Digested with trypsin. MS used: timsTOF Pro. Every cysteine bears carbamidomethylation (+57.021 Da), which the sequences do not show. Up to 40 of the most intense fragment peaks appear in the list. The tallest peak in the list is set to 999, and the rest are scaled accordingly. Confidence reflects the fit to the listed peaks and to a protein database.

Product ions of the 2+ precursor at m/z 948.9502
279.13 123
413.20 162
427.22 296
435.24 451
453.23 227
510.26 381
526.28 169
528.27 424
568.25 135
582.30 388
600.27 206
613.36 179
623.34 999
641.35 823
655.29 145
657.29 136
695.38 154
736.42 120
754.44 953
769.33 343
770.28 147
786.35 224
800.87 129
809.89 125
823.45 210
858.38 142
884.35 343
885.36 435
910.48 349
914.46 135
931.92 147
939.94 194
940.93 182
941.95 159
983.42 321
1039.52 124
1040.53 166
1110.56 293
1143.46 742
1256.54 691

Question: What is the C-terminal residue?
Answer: That is arginine (R).

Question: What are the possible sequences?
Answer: PLESTIICVDNSDFMR
Certainty: confident, 99%
Alternative assignments: none

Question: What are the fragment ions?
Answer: y3 = 453.23; y4 = 568.25; y5 = 655.29; y6 = 769.33; y7 = 884.35; y8 = 983.42; y9 = 1143.46; y10 = 1256.54; b4 = 427.22; b5 = 528.27; b6 = 641.35; b7 = 754.44; b8 = 914.46; b5-H2O = 510.26; b6-H2O = 623.34; b7-H2O = 736.42; b10-H2O = 1110.56; a6 = 613.36; parent-H2O^2 = 939.94

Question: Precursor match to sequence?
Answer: Theoretical m/z 948.9451; mass error +5.3 ppm.

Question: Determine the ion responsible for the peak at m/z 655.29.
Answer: What appears at m/z 655.29 is y5, namely the last 5 residues (SDFMR), charge 1+.

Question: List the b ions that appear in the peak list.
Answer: b4, b5, b6, b7 and b8.